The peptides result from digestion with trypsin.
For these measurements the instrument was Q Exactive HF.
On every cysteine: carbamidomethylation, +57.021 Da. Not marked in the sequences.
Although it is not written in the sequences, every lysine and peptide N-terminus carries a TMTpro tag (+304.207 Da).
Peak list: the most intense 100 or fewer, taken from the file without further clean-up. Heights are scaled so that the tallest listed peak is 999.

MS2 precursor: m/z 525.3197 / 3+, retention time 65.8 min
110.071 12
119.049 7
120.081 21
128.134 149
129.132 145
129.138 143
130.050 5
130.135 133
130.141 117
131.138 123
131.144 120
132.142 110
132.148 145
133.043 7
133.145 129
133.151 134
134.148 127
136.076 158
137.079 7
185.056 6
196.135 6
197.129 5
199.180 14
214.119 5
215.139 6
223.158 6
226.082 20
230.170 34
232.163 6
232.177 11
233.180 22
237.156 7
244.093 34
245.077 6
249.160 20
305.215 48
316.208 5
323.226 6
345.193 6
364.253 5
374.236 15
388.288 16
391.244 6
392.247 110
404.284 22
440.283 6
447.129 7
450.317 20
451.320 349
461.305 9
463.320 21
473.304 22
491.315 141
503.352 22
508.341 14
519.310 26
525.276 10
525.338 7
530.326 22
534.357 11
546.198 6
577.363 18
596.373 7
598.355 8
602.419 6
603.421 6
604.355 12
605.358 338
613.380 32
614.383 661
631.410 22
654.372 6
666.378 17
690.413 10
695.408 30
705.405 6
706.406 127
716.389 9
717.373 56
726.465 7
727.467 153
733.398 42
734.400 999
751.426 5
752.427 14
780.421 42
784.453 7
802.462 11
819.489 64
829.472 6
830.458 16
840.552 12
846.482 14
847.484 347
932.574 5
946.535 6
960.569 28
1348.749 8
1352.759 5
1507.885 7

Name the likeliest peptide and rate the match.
{"SVNELIYK": "99%"}

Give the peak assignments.
734.40 (b4), 614.38 (y2), 451.32 (y1), 847.48 (b5), 605.36 (b3), 136.08 (immonium Y), 727.47 (y3), 128.13 (tag reporter), 129.13 (tag reporter), 132.15 (tag reporter), 129.14 (tag reporter), 491.32 (b2), 133.15 (tag reporter), 130.14 (tag reporter), 133.15 (tag reporter), 706.41 (a4), 134.15 (tag reporter), 131.14 (tag reporter), 131.14 (tag reporter), 130.14 (tag reporter), 392.25 (b1), 132.14 (tag reporter), 819.49 (a5), 717.37 (b4-17), 305.22 (whole tag), 244.09 (NE internal), 960.57 (b6), 473.30 (b2-18), 463.32 (a2), 226.08 (NE-18 internal), 577.36 (a3), 830.46 (b5-17), 840.55 (y4), 716.39 (b4-18), 137.08 (immonium Y iso1), 596.37 (y2-18), 829.47 (b5-18), 214.12 (VN internal), 932.57 (a6), 364.25 (a1)